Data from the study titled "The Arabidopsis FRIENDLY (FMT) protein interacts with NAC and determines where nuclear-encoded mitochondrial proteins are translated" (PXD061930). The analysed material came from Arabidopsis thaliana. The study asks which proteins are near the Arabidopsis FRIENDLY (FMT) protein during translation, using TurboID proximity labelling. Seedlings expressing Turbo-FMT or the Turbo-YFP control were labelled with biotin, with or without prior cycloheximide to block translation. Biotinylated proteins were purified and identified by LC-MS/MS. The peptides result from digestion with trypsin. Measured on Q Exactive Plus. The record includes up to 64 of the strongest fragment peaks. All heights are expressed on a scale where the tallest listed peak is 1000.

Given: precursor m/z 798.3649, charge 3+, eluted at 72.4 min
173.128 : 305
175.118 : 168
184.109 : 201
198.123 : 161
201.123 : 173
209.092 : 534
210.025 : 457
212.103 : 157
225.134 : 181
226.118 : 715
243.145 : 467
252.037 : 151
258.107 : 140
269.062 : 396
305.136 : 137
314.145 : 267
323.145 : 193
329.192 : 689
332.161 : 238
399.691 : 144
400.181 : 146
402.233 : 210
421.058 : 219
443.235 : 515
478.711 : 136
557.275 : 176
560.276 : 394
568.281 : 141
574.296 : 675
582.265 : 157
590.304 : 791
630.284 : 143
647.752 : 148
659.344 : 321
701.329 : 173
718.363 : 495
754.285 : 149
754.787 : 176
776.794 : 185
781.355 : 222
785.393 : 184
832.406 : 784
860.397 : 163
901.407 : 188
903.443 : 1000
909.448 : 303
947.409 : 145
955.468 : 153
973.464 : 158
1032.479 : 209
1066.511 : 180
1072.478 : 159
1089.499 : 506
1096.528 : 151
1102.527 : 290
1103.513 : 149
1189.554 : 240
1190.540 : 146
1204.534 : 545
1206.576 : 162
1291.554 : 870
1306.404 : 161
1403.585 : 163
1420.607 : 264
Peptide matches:
* NKPSFPNSTESN(+0.98)GEANQFNGPR (99%)
Bonds covered: 15 of 21
Matched peaks: y1 at 175.118; PN-CO internal at 184.109; PN internal at 212.103; b2-H2O at 225.134; b2-NH3 at 226.118; b2 at 243.145; GEA internal at 258.107; ANQ internal at 314.145; y3 at 329.192; PSF internal at 332.161; PNST internal at 400.181; y4 at 443.235; b5-NH3 at 557.275; b5 at 574.296; y5 at 590.304; PSFPNS internal at 630.284; y6-NH3 at 701.329; y6 at 718.363; b7 at 785.393; y7 at 832.406; y8 at 903.443; b9-H2O at 955.468; b9 at 973.464; y9 at 1032.479; y10-NH3 at 1072.478; y10 at 1089.499; b10 at 1102.527; b11 at 1189.554; y11 at 1204.534; y12 at 1291.554; y13-NH3 at 1403.585; y13 at 1420.607